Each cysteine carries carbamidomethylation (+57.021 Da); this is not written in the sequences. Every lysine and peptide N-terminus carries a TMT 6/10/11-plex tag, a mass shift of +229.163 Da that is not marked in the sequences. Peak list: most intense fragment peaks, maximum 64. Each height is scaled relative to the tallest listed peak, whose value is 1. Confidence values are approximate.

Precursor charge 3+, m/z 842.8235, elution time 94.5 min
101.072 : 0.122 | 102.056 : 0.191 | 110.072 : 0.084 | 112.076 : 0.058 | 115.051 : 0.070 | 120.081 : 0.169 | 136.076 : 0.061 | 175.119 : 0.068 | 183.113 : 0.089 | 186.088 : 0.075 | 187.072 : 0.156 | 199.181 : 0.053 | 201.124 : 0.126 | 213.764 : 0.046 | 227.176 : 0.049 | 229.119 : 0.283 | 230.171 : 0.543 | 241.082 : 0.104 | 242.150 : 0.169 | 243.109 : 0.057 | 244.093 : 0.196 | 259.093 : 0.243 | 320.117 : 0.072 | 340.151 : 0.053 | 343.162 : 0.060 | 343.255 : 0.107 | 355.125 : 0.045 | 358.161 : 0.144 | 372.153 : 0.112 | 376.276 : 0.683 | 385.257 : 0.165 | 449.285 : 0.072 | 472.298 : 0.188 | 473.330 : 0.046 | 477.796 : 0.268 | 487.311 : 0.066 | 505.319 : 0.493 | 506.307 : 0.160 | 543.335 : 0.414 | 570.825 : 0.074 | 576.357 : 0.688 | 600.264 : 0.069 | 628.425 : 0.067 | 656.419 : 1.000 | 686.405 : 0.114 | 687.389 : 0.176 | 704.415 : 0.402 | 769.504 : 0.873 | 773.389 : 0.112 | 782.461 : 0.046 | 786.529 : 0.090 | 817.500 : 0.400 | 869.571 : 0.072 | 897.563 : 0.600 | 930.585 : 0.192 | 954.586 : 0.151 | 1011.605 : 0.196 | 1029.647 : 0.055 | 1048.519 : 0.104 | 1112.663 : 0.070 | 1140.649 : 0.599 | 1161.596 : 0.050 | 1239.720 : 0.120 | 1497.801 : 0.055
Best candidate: LEALLQGGEVEEVILQAEK
Conf.: 99%
Mods: only the fixed ones; Formula: C107[13C]8H194N24[15N]2O36; Calculated monoisotopic mass: 2525.4358 Da; Mass error: +5.1 ppm; Intensity explained: 84%; Bonds covered: 17 of 18; Protein: NADH dehydrogenase [ubiquinone] 1 alpha subcomplex subunit 5 (Ndufa5, Q9CPP6); Position in protein: 68-86; Residues the ladder does not order: none
Peak annotations: {"imm(Q)": 101.072, "imm(E)": 102.056, "GG internal": 115.051, "QG internal": 186.088, "GE internal": 187.072, "LL-CO internal": 199.181, "EV-CO internal": 201.124, "LL internal": 227.176, "EV internal": 229.119, "cleaved tag": 230.171, "EE-H2O internal": 241.082, "LQ internal": 242.150, "QGG internal": 243.109, "GGE internal": 244.093, "EE internal": 259.093, "EVE-H2O internal": 340.151, "GGEV internal": 343.162, "b1+": 343.255, "EVE internal": 358.161, "QGGE internal": 372.153, "y1+": 376.276, "b2+": 472.298, "y2-H2O+": 487.311, "y2+": 505.319, "b3+": 543.335, "y3+": 576.357, "a4+": 628.425, "b4+": 656.419, "y4-H2O+": 686.405, "y4-NH3+": 687.389, "y4+": 704.415, "b5+": 769.504, "y5+": 817.500, "a6+": 869.571, "b6+": 897.563, "y6+": 930.585, "b7+": 954.586, "b8+": 1011.605, "y7+": 1029.647, "b9+": 1140.649, "b10+": 1239.720, "b12+": 1497.801}

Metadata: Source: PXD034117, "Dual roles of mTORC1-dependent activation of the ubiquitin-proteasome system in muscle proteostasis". The material is from Mus musculus. Conditions of this sample: material: skeletal muscle. Enzyme: trypsin. Measurements were performed with Q Exactive HF as the instrument.